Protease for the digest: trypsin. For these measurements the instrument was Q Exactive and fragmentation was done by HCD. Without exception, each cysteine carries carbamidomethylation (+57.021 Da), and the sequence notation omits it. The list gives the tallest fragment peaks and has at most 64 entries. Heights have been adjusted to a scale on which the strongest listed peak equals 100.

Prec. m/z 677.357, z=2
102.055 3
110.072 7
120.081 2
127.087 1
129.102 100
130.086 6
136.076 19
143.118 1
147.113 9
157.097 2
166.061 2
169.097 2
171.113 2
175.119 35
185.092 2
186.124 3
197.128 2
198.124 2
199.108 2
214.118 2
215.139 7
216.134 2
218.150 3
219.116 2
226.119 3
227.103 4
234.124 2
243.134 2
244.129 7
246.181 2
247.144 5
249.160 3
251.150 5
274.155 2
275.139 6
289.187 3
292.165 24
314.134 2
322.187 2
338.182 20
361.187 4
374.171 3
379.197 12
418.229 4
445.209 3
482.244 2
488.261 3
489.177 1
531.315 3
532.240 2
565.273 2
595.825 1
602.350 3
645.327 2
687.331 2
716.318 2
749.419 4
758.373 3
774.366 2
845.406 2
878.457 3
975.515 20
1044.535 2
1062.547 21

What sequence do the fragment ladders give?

Neutral mass 1352.699 Da (precursor m/z 677.357, 2+).

In the y series, reading runs from the C-terminus and begins at water plus a proton (19.018):
y1 147.113: +128.095 = K
y2 218.150: +71.037 = A
y3 289.187: +71.037 = A
y4 418.229: +129.042 = E
y5 531.315: +113.086 = L/I
y6 602.350: +71.035 = A
y7 749.419: +147.069 = F
y8 878.457: +129.038 = E
y9 975.515: +97.058 = P
y10 1062.547: +87.032 = S
Gap from the last y ion to MH+: 291.16 = tentatively K + Y, order unknown

The b series goes from the N-terminus, and its starting value is a proton (1.007):
b2 292.165: +291.158 = tentatively K + Y, order unknown
b3 379.197: +87.032 = S

Combined: {291.158}SPEFALEAAK. These steps give only the mass of each gap. L stands for leucine or isoleucine, which have the same mass.

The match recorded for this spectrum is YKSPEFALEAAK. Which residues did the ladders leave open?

291.158 Da is YK, whose residues add up to 291.158.
Its calculated mass is 1352.698 Da, and the precursor gives 1352.699.

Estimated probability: 0.99
Ion assignments: 129.102 = y1-H2O | 292.165 = b2 | 1062.547 = y10 | 975.515 = y9 | 136.076 = imm. Y | 379.197 = b3 | 147.113 = y1 | 275.139 = b2-NH3 | 130.086 = y1-NH3 | 749.419 = y7 | 361.187 = b3-H2O | 418.229 = y4 | 289.187 = y3 | 488.261 = y9^2 | 218.150 = y2 | 374.171 = int. PEF | 602.350 = y6 | 102.055 = imm. E | 531.315 = y5 | 445.209 = int. PEFA | 878.457 = y8 | 1044.535 = y10-H2O | 120.081 = imm. F | 314.134 = int. SPE | 687.331 = int. PEFALE | 274.155 = b2-H2O | 595.825 = y11^2